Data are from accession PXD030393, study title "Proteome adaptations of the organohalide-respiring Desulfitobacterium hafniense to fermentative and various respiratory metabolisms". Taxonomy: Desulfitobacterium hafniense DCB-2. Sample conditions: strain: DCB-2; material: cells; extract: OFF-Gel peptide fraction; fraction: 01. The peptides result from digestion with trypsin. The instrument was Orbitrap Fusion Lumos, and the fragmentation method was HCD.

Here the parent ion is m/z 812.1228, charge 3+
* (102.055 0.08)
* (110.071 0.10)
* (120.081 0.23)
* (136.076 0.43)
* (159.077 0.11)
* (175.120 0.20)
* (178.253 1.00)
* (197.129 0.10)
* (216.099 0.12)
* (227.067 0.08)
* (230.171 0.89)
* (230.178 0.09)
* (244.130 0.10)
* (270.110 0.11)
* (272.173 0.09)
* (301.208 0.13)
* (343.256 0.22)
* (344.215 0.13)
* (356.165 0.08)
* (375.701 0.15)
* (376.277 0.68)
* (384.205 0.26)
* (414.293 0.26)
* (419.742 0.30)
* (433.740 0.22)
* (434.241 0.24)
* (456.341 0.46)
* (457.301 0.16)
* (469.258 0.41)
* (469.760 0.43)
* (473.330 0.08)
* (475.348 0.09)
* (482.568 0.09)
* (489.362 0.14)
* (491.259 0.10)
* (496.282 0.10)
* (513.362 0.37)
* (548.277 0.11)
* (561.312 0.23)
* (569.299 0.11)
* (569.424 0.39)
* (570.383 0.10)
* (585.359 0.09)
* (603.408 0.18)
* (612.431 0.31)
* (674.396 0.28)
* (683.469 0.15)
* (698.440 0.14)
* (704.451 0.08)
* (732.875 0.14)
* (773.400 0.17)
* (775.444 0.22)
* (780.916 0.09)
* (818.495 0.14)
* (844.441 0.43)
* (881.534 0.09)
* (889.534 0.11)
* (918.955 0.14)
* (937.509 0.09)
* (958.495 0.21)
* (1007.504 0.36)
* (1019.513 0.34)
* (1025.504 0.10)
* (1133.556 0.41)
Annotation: 376.277 is y1 +K(tmt), 489.362 is y2 +I, 603.408 is y3 +N, 704.451 is y4 +T, 818.495 is y5 +N, 889.534 is y6 +A, 561.312 is b3 +(tmt)-TTE, 674.396 is b4 +L, 775.444 is b5 +T, 1019.513 is b7 +ED, 1133.556 is b8 +N, 344.215 is y4-NH3²⁺, 102.055 is E immonium, 230.171 is intact tag
Interpretation: (tmt)-TTELTEDNISVLANTNIK(tmt)
How sure: 99%
Other possibilities: n/a
Formula: C99[13C]8H182N24[15N]2O37 | Precursor mass error: +4.0 ppm | Share of listed intensity explained: 28% | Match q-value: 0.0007 | Organism: Desulfitobacterium hafniense | Residues the ladder does not order: T1-E3, E6-D7, I9-L12